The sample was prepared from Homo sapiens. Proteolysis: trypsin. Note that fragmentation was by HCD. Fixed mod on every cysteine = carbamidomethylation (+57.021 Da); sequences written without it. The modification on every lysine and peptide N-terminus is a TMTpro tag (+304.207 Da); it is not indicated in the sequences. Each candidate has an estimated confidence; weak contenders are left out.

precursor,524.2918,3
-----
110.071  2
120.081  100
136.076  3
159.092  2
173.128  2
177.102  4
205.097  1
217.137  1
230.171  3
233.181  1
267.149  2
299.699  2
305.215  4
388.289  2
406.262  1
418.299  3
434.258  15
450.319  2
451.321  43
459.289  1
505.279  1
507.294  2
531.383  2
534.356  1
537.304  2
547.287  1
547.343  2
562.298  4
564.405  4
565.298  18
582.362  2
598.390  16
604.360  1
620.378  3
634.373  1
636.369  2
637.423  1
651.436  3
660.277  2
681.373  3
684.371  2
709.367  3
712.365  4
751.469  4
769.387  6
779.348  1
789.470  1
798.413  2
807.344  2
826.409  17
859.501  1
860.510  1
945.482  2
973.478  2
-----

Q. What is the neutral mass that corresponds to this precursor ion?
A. First m/z − 1.00728, then × 3: 1569.854 Da.

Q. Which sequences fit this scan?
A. EMFGGFFK (almost certain)

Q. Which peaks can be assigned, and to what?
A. 451.321 y1; 598.390 y2; 299.699 y2^2+; 859.501 y5; 434.258 b1; 565.298 b2; 712.365 b3; 769.387 b4; 826.409 b5; 973.478 b6; 547.287 b2-18; 406.262 a1; 537.304 a2; 684.371 a3; 798.413 a5; 945.482 a6; 177.102 internal FG-28; 205.097 internal FG; 120.081 imm. F; 305.215 cleaved tag

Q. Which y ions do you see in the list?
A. y1, y2 and y5.